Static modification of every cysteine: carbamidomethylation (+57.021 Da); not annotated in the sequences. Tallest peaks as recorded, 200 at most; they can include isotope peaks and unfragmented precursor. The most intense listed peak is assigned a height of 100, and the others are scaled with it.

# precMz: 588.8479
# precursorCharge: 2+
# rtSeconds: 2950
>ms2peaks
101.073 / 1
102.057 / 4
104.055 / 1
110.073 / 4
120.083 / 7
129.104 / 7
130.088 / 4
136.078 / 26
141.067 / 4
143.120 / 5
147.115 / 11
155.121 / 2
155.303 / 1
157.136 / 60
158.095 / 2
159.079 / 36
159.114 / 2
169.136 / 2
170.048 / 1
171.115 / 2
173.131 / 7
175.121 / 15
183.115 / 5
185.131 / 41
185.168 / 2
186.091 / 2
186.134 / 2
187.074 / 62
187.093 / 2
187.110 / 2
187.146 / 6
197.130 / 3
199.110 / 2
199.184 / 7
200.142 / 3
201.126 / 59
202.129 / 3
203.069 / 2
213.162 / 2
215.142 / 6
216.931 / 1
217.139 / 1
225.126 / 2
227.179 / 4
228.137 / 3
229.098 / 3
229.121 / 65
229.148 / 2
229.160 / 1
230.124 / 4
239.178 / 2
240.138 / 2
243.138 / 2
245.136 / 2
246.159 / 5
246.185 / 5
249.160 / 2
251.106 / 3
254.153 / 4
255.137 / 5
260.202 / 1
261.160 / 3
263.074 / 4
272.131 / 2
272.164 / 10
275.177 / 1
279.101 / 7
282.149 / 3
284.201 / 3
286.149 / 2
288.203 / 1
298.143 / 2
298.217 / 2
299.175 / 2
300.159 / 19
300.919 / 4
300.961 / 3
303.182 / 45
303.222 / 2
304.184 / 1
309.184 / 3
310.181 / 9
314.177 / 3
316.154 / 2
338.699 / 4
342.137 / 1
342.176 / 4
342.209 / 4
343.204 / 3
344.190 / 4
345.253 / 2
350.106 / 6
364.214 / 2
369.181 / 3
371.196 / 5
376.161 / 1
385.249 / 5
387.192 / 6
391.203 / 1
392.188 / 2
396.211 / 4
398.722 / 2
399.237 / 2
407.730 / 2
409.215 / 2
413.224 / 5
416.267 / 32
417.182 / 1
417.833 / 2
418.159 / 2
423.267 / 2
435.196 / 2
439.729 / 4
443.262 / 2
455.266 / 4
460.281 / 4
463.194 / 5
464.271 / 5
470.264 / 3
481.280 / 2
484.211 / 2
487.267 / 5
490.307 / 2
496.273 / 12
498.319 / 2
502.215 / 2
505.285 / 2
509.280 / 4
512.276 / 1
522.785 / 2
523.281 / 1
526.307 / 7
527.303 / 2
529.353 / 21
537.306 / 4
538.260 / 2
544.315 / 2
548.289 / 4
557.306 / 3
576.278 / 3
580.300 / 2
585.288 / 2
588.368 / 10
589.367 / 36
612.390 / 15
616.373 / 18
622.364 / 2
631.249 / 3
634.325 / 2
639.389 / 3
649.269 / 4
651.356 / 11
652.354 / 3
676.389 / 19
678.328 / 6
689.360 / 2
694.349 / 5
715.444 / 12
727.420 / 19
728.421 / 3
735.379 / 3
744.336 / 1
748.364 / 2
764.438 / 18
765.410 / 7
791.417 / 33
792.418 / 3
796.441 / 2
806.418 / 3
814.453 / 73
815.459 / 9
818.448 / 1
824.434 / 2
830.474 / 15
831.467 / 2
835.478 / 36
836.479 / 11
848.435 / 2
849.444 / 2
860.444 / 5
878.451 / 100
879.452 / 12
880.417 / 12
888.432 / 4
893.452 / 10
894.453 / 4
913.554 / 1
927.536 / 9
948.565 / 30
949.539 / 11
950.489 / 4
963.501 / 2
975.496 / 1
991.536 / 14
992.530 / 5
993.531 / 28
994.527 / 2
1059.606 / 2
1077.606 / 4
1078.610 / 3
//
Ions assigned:
229.121	b2
201.126	a2
835.478	y7
948.565	y8
136.078	immonium Y
764.438	y6
836.479	y7 iso1
147.115	y1
651.356	y5
310.181	y2
129.104	y1-18
102.057	immonium E
1077.606	y9
130.088	y1-17
342.209	b3
230.124	b2 iso1
537.306	y4
455.266	internal LNNI
652.354	y5 iso1
314.177	internal EIA
202.129	a2 iso1
1078.610	y9 iso1
634.325	y5-17
299.175	internal ALN
298.217	internal IAL
1059.606	y9-18
423.267	y3
622.364	b6-18
818.448	y7-17
391.203	internal NIY
Sequence: VEIALNNIYK
Confidence in the match: good
Other possibilities: none
Monoisotopic mass: 1175.6550 Da
Precursor error: +22.3 ppm
Bond coverage: 9 of 9
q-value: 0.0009
Neutral mass: 1175.681 Da
Further peaks fit a co-eluting peptide: DALSDM[Oxidation]ILGAR/2 at m/z 589.31, with y1 175.121, b2 187.074, y2 246.159, b3 300.159, y3 303.182, b4 387.192, y4 416.267, y5 529.353, y6 676.389, y7 791.417, y8 878.451, y9 991.536

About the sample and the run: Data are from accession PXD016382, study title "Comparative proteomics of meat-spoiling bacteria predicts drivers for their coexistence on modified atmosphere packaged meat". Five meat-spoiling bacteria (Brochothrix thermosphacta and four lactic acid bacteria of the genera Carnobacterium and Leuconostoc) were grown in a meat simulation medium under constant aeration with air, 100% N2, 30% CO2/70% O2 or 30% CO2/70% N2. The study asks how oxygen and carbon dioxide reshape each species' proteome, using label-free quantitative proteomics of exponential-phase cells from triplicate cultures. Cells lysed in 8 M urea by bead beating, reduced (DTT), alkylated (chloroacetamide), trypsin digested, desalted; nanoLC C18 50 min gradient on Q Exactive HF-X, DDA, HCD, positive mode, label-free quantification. Recorded for this sample: material: bacterial cells; medium: meat simulation medium; time: exponential growth phase. Protein cleavage by trypsin. Instrument: Q Exactive HF-X, HCD.